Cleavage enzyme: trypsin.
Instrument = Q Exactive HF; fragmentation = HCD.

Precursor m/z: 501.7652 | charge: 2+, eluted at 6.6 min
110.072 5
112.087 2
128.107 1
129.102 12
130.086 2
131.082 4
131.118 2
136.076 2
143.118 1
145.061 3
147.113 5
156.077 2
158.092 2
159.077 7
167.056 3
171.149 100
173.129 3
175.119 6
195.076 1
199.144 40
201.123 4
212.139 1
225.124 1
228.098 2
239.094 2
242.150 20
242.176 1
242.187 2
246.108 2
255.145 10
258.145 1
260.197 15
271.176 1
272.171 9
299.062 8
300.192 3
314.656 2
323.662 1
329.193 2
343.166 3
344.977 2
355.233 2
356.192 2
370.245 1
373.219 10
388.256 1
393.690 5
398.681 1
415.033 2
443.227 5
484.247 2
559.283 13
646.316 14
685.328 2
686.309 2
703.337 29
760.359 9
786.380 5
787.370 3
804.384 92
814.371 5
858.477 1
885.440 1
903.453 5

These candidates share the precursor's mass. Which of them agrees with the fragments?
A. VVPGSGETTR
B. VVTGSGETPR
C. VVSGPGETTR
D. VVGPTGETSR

B

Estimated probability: 0.99
Fragment annotation: 112.087 = imm. R-NH3 | 131.082 = internal-TG-CO | 145.061 = internal-GS | 158.092 = y1-NH3+ | 159.077 = internal-TG | 171.149 = a2+ | 173.129 = internal-VT-CO | 175.119 = y1+ | 199.144 = b2+ | 201.123 = internal-VT | 228.098 = internal-TGS-H2O | 246.108 = internal-TGS | 255.145 = y2-NH3+ | 258.145 = internal-VTG | 272.171 = y2+ | 300.192 = b3+ | 314.656 = y6-H2O++ | 323.662 = y6++ | 343.166 = y7-H2O++ | 356.192 = y3-NH3+ | 373.219 = y3+ | 393.690 = y8-H2O++ | 443.227 = y9-H2O++ | 484.247 = y4-H2O+ | 559.283 = y5+ | 646.316 = y6+ | 685.328 = y7-H2O+ | 686.309 = y7-NH3+ | 703.337 = y7+ | 786.380 = y8-H2O+ | 804.384 = y8+ | 885.440 = y9-H2O+ | 903.453 = y9+